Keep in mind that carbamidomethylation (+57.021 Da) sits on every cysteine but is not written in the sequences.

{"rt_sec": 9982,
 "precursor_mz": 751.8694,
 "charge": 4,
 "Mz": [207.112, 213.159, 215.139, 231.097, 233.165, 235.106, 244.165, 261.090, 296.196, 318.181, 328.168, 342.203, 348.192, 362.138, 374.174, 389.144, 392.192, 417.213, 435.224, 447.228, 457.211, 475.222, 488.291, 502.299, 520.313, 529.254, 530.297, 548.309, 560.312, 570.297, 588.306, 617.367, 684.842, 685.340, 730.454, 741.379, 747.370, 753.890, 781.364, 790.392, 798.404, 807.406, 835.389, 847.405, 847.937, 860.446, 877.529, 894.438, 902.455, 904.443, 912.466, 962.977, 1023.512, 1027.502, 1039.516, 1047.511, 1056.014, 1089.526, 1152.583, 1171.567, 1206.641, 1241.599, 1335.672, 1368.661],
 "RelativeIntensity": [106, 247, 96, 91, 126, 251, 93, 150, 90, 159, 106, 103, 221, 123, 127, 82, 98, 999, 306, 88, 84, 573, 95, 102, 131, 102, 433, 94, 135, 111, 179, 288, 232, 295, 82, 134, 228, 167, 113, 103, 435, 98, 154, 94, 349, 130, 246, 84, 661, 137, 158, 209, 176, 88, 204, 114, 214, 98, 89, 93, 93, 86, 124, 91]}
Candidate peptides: {"LVEYNQFGETEVNLSELHPYLHNMK": "confident, 99%"}
Modified residues: none | Theoretical neutral mass: 3003.4437 Da | Matched intensity: 36% | Bonds covered: 16 of 24 | Source protein: Receptor-type tyrosine-protein phosphatase C (PTPRC, P08575) | Location: 909-933 | Protein's organism: Homo sapiens | Stretches of unproven order: L1-V2, Y4-Q6, S15-E16, P19-L21, N23-K25
Marked peaks: y3 +NMK (392.192), y4 +H (529.254), y7 +PYL (902.455), y8 +H (1039.516), y9 +L (1152.583), y11 +SE (1368.661), y11²⁺ (684.842), y12²⁺ +L (741.379), y13²⁺ +N (798.404), y14²⁺ +V (847.937), y15²⁺ +E (912.466), y16²⁺ +T (962.977), y17²⁺ +E (1027.502), y17³⁺ (685.340), y18²⁺ +G (1056.014), b2 +LV (213.159), b3 +E (342.203), b6 +YNQ (747.370), b7 +F (894.438), y18-NH3²⁺ (1047.511), y21-H2O²⁺ (1241.599)

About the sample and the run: Derived from Homo sapiens. Sample details: material: peripheral blood mononuclear cell nuclear extract; treatment: none (nuclear proteome); extract: nuclear extract, FASP digest; method: label-free, SAX fractionation; fraction: SAX pH 3. Fragmentation used: HCD.